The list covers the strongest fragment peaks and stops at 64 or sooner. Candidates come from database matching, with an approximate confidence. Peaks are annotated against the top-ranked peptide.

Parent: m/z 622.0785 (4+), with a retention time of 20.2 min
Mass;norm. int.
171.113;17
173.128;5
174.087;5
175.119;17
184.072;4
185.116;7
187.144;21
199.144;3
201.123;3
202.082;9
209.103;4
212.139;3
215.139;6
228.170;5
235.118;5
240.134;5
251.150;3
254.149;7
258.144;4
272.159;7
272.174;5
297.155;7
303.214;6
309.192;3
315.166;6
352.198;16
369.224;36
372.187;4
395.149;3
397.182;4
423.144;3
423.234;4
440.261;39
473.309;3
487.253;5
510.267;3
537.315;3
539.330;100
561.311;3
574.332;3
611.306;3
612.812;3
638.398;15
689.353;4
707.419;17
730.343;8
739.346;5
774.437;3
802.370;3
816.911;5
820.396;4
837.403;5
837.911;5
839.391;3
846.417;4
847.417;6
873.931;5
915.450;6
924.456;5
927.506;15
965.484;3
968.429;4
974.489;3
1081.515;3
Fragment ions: int(VA) 171.113; int(TV-CO) 173.128; y1 175.119; y3 2+ 185.116; int(TL-CO) 187.144; int(VV) 199.144; int(TV) 201.123; int(AH) 209.103; int(TL) 215.139; b2 228.170; y2 272.174; y3-NH3 352.198; y3 369.224; y4-NH3 423.234; y4 440.261; b5 487.253; int(KYFA) 510.267; y5 539.330; y6 638.398; b15 2+ 816.911; b16 2+ 873.931; b17-H2O 2+ 915.450; b17 2+ 924.456; b18-NH3 2+ 965.484
ID: VKGSDGNKYFAHTLNNTVVAPPR
Chance of being right: 0.90
Error: -1.0 ppm; Bonds covered: 10 of 22; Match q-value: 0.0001; Source protein: Serine--tRNA ligase (serS, C7G6M6); Location: 371-393; Protein's organism: Roseburia intestinalis; Observed mass: 2484.285 Da; Order not shown by the fragments: V1-K2, G3-D5, G6-N15
Apparently also in the isolation window: NSIGYPHLNVK/2 at m/z 621.34, with b2 202.082; b3 315.166; b4 372.187; y4 473.309; y6 707.419; y8 927.506

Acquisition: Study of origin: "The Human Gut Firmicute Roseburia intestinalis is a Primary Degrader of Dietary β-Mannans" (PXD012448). The sample under study is from Roseburia intestinalis L1-82. Recorded for this sample: strain: L1-82; genome: PRJNA30005; medium: YCFA with 0.5% glucose; time: mid-exponential phase. The proteins underwent trypsin digestion. Precursors were fragmented using HCD; instrument: Q Exactive.